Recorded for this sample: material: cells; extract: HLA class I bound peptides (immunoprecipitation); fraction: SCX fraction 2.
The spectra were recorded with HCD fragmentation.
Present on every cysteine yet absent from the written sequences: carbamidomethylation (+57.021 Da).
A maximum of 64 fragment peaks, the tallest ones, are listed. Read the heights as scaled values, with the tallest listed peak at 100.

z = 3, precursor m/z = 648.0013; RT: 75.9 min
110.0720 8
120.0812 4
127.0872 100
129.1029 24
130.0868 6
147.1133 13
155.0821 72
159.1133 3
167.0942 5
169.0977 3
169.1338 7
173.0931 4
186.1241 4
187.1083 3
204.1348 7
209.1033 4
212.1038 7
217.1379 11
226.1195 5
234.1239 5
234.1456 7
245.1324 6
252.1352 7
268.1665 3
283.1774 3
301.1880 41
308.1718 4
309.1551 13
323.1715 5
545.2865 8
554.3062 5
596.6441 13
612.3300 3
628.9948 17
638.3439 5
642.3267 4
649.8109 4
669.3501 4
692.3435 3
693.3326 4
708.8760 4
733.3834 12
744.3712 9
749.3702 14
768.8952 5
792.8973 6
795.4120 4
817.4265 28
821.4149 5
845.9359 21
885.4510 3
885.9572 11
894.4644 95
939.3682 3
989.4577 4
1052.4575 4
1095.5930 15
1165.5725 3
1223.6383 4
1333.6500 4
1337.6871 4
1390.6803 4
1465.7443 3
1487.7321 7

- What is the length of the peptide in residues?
  23 residues.

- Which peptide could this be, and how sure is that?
  GPPGPAGANGAPGLRGGAGEPGK, firm, 99%

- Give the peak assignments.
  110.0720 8 ?
120.0812 4 ?
127.0872 100 a2
129.1029 24 y1-H2O
130.0868 6 y1-NH3
147.1133 13 y1
155.0821 72 b2
159.1133 3 ?
167.0942 5 ?
169.0977 3 int(PA)
169.1338 7 ?
173.0931 4 ?
186.1241 4 y2-H2O
187.1083 3 y2-NH3
204.1348 7 y2
209.1033 4 ?
212.1038 7 ?
217.1379 11 ?
226.1195 5 int(GPA)
234.1239 5 b3-H2O
234.1456 7 ?
245.1324 6 ?
252.1352 7 b3
268.1665 3 int(PGL)
283.1774 3 y3-H2O
301.1880 41 y3
308.1718 4 ?
309.1551 13 b4
323.1715 5 int(PGPA)
545.2865 8 ?
554.3062 5 ?
596.6441 13 y21+++
612.3300 3 y14++
628.9948 17 y22+++
638.3439 5 ?
642.3267 4 parent-NH3+++
649.8109 4 ?
669.3501 4 y15++
692.3435 3 ?
693.3326 4 ?
708.8760 4 ?
733.3834 12 y17++
744.3712 9 ?
749.3702 14 ?
768.8952 5 y18++
792.8973 6 ?
795.4120 4 ?
817.4265 28 y19++
821.4149 5 b20++
845.9359 21 y20++
885.4510 3 y21-H2O++
885.9572 11 y21-NH3++
894.4644 95 y21++
939.3682 3 ?
989.4577 4 ?
1052.4575 4 ?
1095.5930 15 y12
1165.5725 3 ?
1223.6383 4 ?
1333.6500 4 ?
1337.6871 4 y15
1390.6803 4 ?
1465.7443 3 y17
1487.7321 7 ?